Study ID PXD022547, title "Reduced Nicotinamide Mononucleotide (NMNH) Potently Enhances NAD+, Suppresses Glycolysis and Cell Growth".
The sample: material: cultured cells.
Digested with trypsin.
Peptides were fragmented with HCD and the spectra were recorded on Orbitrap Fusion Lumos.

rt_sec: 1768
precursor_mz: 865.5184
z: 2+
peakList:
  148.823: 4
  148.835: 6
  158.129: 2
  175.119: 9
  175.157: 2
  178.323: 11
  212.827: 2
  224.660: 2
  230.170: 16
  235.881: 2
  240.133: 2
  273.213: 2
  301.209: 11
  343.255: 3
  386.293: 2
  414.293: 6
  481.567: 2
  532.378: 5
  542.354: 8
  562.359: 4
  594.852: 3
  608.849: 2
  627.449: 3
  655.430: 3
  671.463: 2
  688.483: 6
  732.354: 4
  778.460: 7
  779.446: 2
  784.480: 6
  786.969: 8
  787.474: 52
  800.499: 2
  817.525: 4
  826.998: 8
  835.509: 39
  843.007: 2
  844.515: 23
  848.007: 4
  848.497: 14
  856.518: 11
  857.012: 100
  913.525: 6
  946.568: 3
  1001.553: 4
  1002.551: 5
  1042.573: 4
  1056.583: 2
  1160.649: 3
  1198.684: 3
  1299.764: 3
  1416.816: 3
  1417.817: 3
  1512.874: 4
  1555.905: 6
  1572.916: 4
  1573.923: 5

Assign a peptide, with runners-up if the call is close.
#1 [TMT6plex]-ALQLEEERK[TMT6plex]R (confidence 0.99)

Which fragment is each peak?
175.119 (y1) | 230.170 (intact tag) | 273.213 (a1) | 301.209 (b1) | 386.293 (a2) | 414.293 (b2) | 532.378 (y2) | 542.354 (b3) | 594.852 (y7 2+) | 655.430 (b4) | 671.463 (y3-NH3) | 688.483 (y3) | 778.460 (b9 2+) | 784.480 (b5) | 800.499 (y4-NH3) | 817.525 (y4) | 856.518 (precursor-H2O 2+) | 857.012 (precursor-NH3 2+) | 913.525 (b6) | 946.568 (y5) | 1042.573 (b7)

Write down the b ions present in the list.
b1, b2, b3, b4, b5, b6, b7 and b9.

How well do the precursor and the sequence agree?
m/z calculated: 865.5199. Resulting error: -1.7 ppm.